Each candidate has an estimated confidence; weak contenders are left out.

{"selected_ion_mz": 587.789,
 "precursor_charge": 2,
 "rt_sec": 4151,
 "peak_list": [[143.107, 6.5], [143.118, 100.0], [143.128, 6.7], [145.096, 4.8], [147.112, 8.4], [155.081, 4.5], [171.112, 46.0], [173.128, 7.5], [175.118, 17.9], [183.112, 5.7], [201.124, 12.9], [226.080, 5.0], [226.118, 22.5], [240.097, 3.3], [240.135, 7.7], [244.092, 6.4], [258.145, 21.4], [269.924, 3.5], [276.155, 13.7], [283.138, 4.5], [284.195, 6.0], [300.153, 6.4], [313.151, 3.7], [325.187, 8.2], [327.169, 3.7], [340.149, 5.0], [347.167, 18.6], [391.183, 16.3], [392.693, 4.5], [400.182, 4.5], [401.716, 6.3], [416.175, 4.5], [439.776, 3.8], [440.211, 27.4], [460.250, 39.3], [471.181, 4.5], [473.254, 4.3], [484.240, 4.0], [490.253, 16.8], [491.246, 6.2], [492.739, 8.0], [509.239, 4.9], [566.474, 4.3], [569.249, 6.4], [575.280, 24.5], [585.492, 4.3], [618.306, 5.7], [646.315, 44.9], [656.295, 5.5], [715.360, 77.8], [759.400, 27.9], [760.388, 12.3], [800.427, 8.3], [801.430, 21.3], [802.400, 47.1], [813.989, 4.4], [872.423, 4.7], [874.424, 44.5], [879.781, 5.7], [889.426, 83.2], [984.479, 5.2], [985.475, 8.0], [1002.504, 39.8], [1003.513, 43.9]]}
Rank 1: ATQDLADIGDR
ID confidence: 0.99
Could also be: none close
Molecular formula: C47H79N15O20; Intensity explained: 24%; Backbone bonds with an ion: 7 of 10; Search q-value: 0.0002; Organism: Bdellovibrio bacteriovorus; Observed mass: 1173.563 Da
Labelled peaks:
175.118 → y1
347.167 → y3
460.250 → y4
575.280 → y5
646.315 → y6
759.400 → y7
874.424 → y8
416.175 → b4
984.479 → y9-H2O
492.739 → y9-H2O++
155.081 → b2-H2O
283.138 → b3-H2O
145.096 → a2
300.153 → internal-DLA
Probable second peptide in the scan: GILSSPQVDEK, charge 2, m/z 586.81; its peaks: y1 147.112, b2 171.112, y2 276.155, b3 284.195, y3 391.183, y4 490.253, y5 618.306, y6 715.360, y8 889.426, y9 1002.504

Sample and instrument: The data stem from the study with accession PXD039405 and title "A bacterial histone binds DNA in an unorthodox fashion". Sample conditions: organism: Bdellovibrio bacteriovorus; material: cells; extract: whole cell extract; method: Q Exactive, HCD, 120 min gradient. The digesting enzyme was trypsin. Fragmented using HCD.